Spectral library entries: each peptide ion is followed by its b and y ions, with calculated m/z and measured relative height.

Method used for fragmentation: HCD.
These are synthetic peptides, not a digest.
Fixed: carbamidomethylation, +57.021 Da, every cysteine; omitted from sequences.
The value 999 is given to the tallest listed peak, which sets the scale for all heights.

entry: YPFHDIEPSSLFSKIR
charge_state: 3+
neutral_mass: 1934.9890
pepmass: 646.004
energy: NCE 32
mass: [650.398, 503.330, 902.404, 517.803, 1034.599, 850.515, 175.119, 763.482, 937.547, 325.703, 764.910, 773.362, 416.298, 660.278, 261.123, 500.232, 1173.521, 288.203, 838.444, 451.706, 582.325, 696.380, 425.761, 382.245, 881.446, 469.277, 545.251, 1163.642, 1286.605, 1391.753, 543.748, 273.129, 387.184, 886.970]
ab: [999, 659, 470, 440, 380, 320, 280, 240, 230, 210, 170, 160, 150, 150, 140, 120, 120, 110, 110, 100, 90, 90, 80, 70, 60, 50, 50, 50, 50, 50, 40, 30, 30, 30]
annotation: ["y5", "y4", "b7", "y9++", "y9", "y7", "y1", "y6", "y8", "y5++", "y13++", "b6", "y3", "b5", "b2", "b8++", "b10", "y2", "y14++", "b7++", "y10++", "y12++", "y7++", "y6++", "b15++", "y8++", "b4", "y10", "b11", "y12", "b9++", "b4++", "b6++", "y15++"]

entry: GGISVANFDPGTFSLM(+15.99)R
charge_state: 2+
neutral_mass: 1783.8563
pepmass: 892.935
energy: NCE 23
mass: [924.461, 1039.488, 861.410, 1371.636, 1300.599, 1186.556, 522.270, 746.383, 414.235, 485.272, 779.372, 669.339, 315.166, 322.154, 599.315, 735.856, 686.322, 827.408, 1263.600, 175.119, 228.134, 435.238, 770.387, 1116.532, 1470.705, 835.914, 462.734, 650.803, 1557.737]
ab: [999, 509, 370, 340, 320, 230, 160, 140, 130, 110, 100, 90, 70, 60, 60, 60, 50, 50, 50, 40, 30, 30, 30, 30, 30, 20, 10, 10, 10]
annotation: ["y8", "y9", "b9", "y12", "y11", "y10", "y4", "b8", "b5", "b6", "y14++", "y5", "b4", "y2", "b7", "y13++", "y12++", "y7", "b13", "y1", "b3", "y3", "y6", "b12", "y13", "y15++", "y8++", "y11++", "y14"]

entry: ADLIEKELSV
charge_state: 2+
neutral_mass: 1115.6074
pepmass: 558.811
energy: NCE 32
mass: [704.383, 300.155, 205.118, 817.467, 500.271, 118.086, 799.420, 575.340, 187.071, 912.504, 542.282, 413.239, 999.536, 930.551, 670.377]
ab: [999, 889, 669, 509, 450, 430, 430, 390, 260, 230, 170, 130, 120, 100, 80]
annotation: ["y6", "b3", "y2", "y7", "b9++", "y1", "b7", "y5", "b2", "b8", "b5", "b4", "b9", "y8", "b6"]

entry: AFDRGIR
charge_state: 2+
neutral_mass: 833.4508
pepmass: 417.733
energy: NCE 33
mass: [251.166, 175.119, 382.214, 501.326, 345.224, 219.113, 616.353, 308.680, 660.346, 288.203, 334.140]
ab: [999, 739, 220, 170, 120, 110, 90, 80, 50, 40, 30]
annotation: ["y4++", "y1", "y6++", "y4", "y3", "b2", "y5", "y5++", "b6", "y2", "b3"]

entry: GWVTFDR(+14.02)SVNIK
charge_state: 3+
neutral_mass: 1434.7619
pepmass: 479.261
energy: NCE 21
mass: [596.838, 547.304, 244.108, 496.780, 343.176]
ab: [999, 420, 260, 50, 30]
annotation: ["y10++", "y9++", "b2", "y8++", "b3"]

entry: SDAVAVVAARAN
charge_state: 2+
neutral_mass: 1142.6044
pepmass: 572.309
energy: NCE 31
mass: [771.447, 274.103, 601.342, 700.410, 502.273, 444.209, 373.172, 133.061, 431.236, 203.066, 543.277, 360.199, 870.516, 204.098, 940.521, 941.553, 642.346, 1011.558, 350.709, 301.174]
ab: [999, 939, 929, 669, 519, 390, 300, 280, 250, 200, 190, 100, 100, 80, 50, 40, 30, 30, 20, 10]
annotation: ["y8", "b3", "y6", "y7", "y5", "b5", "b4", "y1", "y4", "b2", "b6", "y3", "y9", "y2", "b10", "y10", "b7", "b11", "y7++", "y6++"]

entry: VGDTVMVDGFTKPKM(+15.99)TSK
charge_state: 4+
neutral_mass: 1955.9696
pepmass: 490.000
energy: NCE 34
mass: [628.321, 570.808, 677.855, 707.376, 743.376, 373.172, 472.240, 147.113, 468.763, 272.124, 603.281, 542.297, 234.145, 936.518, 835.471, 157.097, 418.239, 335.193, 482.228, 575.285, 792.910, 604.295, 702.349, 1255.635, 452.239, 1140.608]
ab: [999, 669, 609, 579, 420, 370, 340, 230, 210, 200, 180, 130, 120, 120, 110, 100, 100, 80, 70, 70, 70, 50, 50, 40, 20, 20]
annotation: ["y11++", "y10++", "y12++", "y6", "y13++", "b4", "b5", "y1", "y8++", "b3", "b6", "y9++", "y2", "y8", "y7", "b2", "y7++", "y3", "y4", "b16+++", "y14++", "b17+++", "b7", "y11", "y12+++", "y10"]

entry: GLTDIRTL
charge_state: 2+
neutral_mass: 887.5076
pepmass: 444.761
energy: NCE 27
mass: [718.409, 502.335, 617.362, 171.113, 389.251, 359.708, 272.160, 379.214, 757.420, 132.102, 233.150, 656.373, 387.187, 416.250]
ab: [999, 849, 519, 270, 150, 90, 60, 60, 30, 20, 20, 20, 10, 10]
annotation: ["y6", "y4", "y5", "b2", "y3", "y6++", "b3", "b7++", "b7", "y1", "y2", "b6", "b4", "y7++"]

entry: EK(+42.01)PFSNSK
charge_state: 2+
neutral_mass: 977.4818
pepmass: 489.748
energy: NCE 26
mass: [679.341, 340.174, 300.155, 435.220, 582.288, 147.113, 348.188, 425.227, 234.145]
ab: [999, 210, 170, 90, 50, 20, 20, 20, 10]
annotation: ["y6", "y6++", "b2", "y4", "y5", "y1", "y3", "y7++", "y2"]

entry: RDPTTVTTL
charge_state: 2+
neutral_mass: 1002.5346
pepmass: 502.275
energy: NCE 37
mass: [571.283, 233.150, 670.352, 132.102, 272.135, 771.400, 470.236, 872.447, 386.203, 334.197]
ab: [999, 589, 529, 440, 440, 250, 180, 90, 80, 40]
annotation: ["b5", "y2", "b6", "y1", "b2", "b7", "b4", "b8", "b7++", "y3"]

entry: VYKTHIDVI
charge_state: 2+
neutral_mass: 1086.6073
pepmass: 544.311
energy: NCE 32
mass: [429.229, 857.452, 825.483, 988.546, 132.102, 231.170, 596.340, 263.139, 629.341, 697.388, 956.520, 742.425, 478.764, 494.777, 492.282, 315.174, 391.234, 371.716, 413.245, 346.197, 349.198]
ab: [999, 509, 420, 220, 210, 180, 170, 160, 150, 120, 110, 100, 90, 90, 40, 30, 30, 20, 20, 10, 10]
annotation: ["b7++", "b7", "y7", "y8", "y1", "y2", "y5", "b2", "b5", "y6", "b8", "b6", "b8++", "y8++", "b4", "b5++", "b3", "b6++", "y7++", "y3", "y6++"]

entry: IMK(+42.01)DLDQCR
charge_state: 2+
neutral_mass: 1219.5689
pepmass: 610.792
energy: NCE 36
mass: [806.346, 976.452, 691.319, 463.208, 578.235, 1107.492, 175.119, 335.150, 245.132, 415.237, 488.729, 530.264, 554.250]
ab: [999, 809, 669, 659, 300, 230, 140, 110, 80, 70, 70, 40, 30]
annotation: ["y6", "y7", "y5", "y3", "y4", "y8", "y1", "y2", "b2", "b3", "y7++", "b4", "y8++"]